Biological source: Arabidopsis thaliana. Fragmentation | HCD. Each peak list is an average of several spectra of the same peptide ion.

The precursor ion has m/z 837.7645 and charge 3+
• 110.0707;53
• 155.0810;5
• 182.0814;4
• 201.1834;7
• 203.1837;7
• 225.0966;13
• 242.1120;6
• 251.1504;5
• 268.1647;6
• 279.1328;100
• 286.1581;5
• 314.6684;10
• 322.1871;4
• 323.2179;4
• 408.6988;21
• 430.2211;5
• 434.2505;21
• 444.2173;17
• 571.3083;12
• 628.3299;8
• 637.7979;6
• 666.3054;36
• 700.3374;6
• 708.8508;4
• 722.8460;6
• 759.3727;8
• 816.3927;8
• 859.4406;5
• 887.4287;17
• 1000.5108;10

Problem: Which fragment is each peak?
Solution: 182.0814 = y1 +Y, 279.1328 = y2 +P, 434.2505 = b1 +(+304.21)-E, 571.3083 = b2 +H, 286.1581 = b2²⁺, 628.3299 = b3 +G, 314.6684 = b3²⁺, 759.3727 = b4 +M, 816.3927 = b5 +G, 408.6988 = b5²⁺, 887.4287 = b6 +A, 444.2173 = b6²⁺, 1000.5108 = b7 +I, 637.7979 = b9²⁺ +C(+57.02)N, 666.3054 = b10²⁺ +G, 722.8460 = b11²⁺ +I, 859.4406 = a6, 155.0810 = int. PG, 225.0966 = int. HS, 242.1120 = int. SPG, 251.1504 = int. LH, 268.1647 = int. PGL, 322.1871 = int. ALH, 110.0707 = immonium H

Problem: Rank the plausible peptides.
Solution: (+304.21)-EHGMGAIC(+57.02)NGIALHSPGLIPY
Chance of being right: 99%

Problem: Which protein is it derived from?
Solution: Transketolase-1, chloroplastic (TKL-1, Q8RWV0), residues 488 to 508.